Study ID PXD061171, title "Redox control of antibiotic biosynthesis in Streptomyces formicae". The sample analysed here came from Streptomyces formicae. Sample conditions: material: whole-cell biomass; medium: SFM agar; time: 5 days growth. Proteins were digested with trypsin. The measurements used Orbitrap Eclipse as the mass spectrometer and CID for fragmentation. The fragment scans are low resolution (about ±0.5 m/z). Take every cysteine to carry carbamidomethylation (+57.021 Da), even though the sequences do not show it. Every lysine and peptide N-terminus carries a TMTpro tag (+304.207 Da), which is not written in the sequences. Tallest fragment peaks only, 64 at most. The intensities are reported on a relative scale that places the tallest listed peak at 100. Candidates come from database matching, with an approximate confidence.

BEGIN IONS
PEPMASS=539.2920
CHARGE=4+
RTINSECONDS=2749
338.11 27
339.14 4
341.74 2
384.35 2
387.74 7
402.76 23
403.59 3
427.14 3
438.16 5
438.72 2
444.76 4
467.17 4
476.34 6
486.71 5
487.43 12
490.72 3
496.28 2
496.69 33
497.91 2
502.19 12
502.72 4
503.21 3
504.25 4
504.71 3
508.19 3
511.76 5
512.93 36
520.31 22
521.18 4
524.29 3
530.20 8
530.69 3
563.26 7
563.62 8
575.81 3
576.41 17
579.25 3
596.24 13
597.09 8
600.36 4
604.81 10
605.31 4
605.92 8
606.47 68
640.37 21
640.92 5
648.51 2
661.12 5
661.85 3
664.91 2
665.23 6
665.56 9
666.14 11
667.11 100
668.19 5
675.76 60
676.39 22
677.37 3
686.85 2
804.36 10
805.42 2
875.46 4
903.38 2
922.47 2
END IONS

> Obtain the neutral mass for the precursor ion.
2153.139 Da [(m/z − 1.00728) × 4].

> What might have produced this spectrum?
1) DKVAEGAAHAEEYR (confidence 99%)

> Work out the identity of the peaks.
{"338.11": "y(2)", "467.17": "y(3)", "596.24": "y(4)", "667.11": "y(5)", "804.36": "y(6)", "402.76": "y(6)^2", "875.46": "y(7)", "438.16": "y(7)^2", "502.19": "y(9)^2", "576.41": "b(5)^2", "604.81": "b(6)^2", "640.37": "b(7)^2", "675.76": "b(8)^2", "496.69": "b(9)^3", "520.31": "b(10)^3", "606.47": "b(12)^3", "668.19": "y(5)+i", "805.42": "y(6)+i"}

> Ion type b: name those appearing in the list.
b5, b6, b7, b8, b9, b10 and b12.

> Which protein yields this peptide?
Alanine-rich protein (KY5_1831c, A0A291Q559), residues 41 to 54.

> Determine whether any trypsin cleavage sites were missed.
1, on the C-terminal side of K2.